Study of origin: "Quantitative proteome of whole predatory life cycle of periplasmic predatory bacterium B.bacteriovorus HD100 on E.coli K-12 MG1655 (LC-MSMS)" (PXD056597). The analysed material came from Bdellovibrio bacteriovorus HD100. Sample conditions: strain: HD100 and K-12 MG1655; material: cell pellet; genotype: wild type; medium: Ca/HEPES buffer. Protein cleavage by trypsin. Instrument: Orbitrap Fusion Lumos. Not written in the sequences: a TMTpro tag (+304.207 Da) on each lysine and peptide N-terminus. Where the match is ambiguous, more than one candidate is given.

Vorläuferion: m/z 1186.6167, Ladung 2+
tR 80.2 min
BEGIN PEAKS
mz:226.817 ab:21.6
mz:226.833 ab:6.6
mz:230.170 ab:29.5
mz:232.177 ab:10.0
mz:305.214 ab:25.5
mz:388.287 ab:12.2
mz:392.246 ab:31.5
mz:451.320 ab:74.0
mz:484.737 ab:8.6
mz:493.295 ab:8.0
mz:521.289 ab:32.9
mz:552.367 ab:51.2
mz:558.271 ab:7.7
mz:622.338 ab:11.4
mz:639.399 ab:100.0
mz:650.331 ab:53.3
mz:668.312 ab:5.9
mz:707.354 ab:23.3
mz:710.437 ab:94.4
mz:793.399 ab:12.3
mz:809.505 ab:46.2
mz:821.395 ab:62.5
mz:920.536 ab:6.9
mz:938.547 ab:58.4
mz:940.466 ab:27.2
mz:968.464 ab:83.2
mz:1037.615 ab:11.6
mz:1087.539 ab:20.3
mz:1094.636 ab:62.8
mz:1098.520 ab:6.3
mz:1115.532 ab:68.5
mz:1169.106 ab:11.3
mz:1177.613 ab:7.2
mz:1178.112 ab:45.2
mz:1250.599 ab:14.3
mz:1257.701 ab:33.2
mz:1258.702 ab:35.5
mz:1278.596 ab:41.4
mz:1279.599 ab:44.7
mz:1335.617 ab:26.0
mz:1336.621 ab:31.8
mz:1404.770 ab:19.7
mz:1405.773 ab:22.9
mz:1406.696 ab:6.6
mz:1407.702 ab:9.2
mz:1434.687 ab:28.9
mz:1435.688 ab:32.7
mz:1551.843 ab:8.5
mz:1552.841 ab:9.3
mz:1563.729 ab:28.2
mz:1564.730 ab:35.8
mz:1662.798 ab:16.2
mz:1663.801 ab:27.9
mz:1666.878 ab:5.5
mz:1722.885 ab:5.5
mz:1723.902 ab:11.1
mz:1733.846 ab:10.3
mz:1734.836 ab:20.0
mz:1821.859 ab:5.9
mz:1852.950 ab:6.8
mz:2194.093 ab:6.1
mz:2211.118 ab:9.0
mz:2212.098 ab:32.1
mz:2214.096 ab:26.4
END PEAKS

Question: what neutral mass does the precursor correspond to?
2371.219 Da, found by subtracting 1.00728 from the m/z and multiplying the difference by 2.

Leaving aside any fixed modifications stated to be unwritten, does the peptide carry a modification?
No modifications to list.

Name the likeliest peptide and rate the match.
SEEGNFFYGVEVASTK
Match confidence: firm, 99%

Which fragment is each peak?
tag ion (305.214) | b1 (392.246) | y1 (451.320) | a2 (493.295) | b2 (521.289) | y2 (552.367) | a3 (622.338) | y3 (639.399) | b3 (650.331) | b4 (707.354) | y4 (710.437) | a5 (793.399) | y5 (809.505) | b5 (821.395) | y6-H2O (920.536) | y6 (938.547) | a6 (940.466) | b6 (968.464) | y7 (1037.615) | a7 (1087.539) | y8 (1094.636) | b7 (1115.532) | precursor-H2O²⁺ (1177.613) | precursor-NH3²⁺ (1178.112) | a8 (1250.599) | y9 (1257.701) | y9+i (1258.702) | b8 (1278.596) | b8+i (1279.599) | b9 (1335.617) | b9+i (1336.621) | y10 (1404.770) | y10+i (1405.773) | a10 (1406.696) | a10+i (1407.702) | b10 (1434.687) | b10+i (1435.688) | y11 (1551.843) | y11+i (1552.841) | b11 (1563.729) | b11+i (1564.730) | b12 (1662.798) | b12+i (1663.801) | b13 (1733.846) | b13+i (1734.836)

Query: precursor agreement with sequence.
Compared with the calculated m/z (1186.6169), the error amounts to -0.2 ppm.

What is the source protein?
Major outer membrane protein (Bd0427, Q6MQN4), residues 243 to 258.

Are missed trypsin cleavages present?
None present.

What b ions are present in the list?
b1, b2, b3, b4, b5, b6, b7, b8, b9, b10, b11, b12 and b13.